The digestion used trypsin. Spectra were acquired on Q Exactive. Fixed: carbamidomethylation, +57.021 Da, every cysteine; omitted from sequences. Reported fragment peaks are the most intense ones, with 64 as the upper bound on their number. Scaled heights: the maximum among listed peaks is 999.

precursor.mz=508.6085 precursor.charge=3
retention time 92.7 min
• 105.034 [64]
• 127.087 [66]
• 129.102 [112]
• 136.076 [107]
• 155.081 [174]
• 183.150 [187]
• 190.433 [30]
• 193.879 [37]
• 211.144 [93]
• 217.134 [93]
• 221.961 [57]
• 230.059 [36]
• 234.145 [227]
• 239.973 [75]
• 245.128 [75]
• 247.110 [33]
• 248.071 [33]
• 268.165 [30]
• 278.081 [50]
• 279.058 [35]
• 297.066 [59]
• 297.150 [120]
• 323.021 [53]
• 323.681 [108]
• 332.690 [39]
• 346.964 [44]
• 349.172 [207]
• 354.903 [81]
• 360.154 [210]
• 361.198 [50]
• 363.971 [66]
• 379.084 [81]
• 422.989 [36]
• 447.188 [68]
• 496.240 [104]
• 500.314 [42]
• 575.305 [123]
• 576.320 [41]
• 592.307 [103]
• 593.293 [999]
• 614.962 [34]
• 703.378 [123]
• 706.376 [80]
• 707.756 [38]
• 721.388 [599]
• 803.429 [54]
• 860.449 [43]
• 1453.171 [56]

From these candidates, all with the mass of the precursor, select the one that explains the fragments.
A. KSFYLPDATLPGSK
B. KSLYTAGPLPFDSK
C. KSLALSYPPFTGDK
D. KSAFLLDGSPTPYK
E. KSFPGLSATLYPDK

KSLYTAGPLPFDSK, choice B. b and y ions matched: 1 for A, 11 for B, 0 for C, 0 for D and 0 for E.

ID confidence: 99%
Annotation: 234.145 (y2+); 349.172 (y3+); 496.240 (y4+); 593.293 (y5+); 297.150 (y5++); 706.376 (y6+); 803.429 (y7+); 860.449 (y8+); 332.690 (b6++); 721.388 (b7+); 361.198 (b7++); 129.102 (y1-H2O+); 323.681 (b6-H2O++); 703.378 (b7-H2O+); 127.087 (int GP-CO); 155.081 (int GP); 183.150 (int PL-CO); 211.144 (int PL); 217.134 (int PF-CO); 245.128 (int PF); 268.165 (int GPL); 360.154 (int PFD); 447.188 (int PFDS); 136.076 (imm. Y)